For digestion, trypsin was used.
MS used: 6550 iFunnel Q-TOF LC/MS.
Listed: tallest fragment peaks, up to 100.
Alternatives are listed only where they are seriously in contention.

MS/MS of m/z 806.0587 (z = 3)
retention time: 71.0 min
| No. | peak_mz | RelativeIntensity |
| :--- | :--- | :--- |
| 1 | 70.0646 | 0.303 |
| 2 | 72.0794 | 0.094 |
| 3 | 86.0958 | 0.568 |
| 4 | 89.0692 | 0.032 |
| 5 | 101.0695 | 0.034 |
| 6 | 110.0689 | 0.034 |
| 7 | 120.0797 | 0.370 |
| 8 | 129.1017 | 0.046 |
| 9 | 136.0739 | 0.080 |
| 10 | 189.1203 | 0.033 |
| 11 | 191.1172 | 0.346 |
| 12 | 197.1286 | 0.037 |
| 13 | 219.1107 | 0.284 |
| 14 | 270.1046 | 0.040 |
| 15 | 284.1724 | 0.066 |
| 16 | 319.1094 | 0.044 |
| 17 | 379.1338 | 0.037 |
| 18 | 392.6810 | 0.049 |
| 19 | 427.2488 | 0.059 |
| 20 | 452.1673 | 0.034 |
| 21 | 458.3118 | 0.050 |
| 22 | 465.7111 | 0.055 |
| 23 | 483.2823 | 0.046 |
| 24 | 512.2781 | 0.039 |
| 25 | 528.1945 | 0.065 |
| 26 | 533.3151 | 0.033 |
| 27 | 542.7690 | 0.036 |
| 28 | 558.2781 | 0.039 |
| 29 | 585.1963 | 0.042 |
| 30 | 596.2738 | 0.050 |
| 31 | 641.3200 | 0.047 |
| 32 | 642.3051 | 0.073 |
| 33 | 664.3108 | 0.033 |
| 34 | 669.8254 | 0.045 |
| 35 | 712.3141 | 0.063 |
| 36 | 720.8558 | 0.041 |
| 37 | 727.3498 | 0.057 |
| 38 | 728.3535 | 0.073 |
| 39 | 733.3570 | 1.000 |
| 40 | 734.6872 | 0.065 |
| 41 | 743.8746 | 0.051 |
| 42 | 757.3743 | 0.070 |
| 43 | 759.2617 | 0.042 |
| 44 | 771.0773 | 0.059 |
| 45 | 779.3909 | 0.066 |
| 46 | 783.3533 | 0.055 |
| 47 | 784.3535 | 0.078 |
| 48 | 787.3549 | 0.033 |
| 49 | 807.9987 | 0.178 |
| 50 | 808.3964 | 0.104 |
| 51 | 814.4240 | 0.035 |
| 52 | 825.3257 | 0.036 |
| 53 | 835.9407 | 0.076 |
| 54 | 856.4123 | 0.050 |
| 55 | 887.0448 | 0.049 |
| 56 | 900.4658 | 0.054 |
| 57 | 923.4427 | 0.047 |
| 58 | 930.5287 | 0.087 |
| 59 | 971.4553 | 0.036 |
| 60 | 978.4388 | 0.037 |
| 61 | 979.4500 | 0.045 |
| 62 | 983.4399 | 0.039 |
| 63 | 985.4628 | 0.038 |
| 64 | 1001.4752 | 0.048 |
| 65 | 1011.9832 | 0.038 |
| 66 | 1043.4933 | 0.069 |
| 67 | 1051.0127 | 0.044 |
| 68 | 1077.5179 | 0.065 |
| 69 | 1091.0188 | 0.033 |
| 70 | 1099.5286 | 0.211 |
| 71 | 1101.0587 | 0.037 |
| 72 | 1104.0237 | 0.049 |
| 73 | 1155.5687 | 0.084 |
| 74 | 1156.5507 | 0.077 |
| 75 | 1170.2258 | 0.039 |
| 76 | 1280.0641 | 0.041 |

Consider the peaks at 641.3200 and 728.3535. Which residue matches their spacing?
They sit 87.0335 apart, and that matches serine (S) (residue mass 87.0320).

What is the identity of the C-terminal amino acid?
Lysine, i.e. K.

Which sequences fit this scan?
FAPGDEELAAFLGLEQSELDHK [firm]

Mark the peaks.
70.0646 -> P immonium, 86.0958 -> L/I immonium, 101.0695 -> Q immonium, 110.0689 -> H immonium, 120.0797 -> F immonium, 129.1017 -> y1-H2O+, 191.1172 -> a2+, 219.1107 -> b2+, 284.1724 -> y2+, 512.2781 -> y4+, 528.1945 -> internal PGDEE, 641.3200 -> y5+, 728.3535 -> y6+, 733.3570 -> y20+++, 743.8746 -> y13++, 779.3909 -> y14++, 835.9407 -> y15++, 856.4123 -> y7+, 900.4658 -> y16++, 983.4399 -> b10-H2O+, 985.4628 -> y8+, 1001.4752 -> b10+, 1051.0127 -> y19++, 1091.0188 -> y20-NH3++, 1099.5286 -> y20++, 1155.5687 -> y10+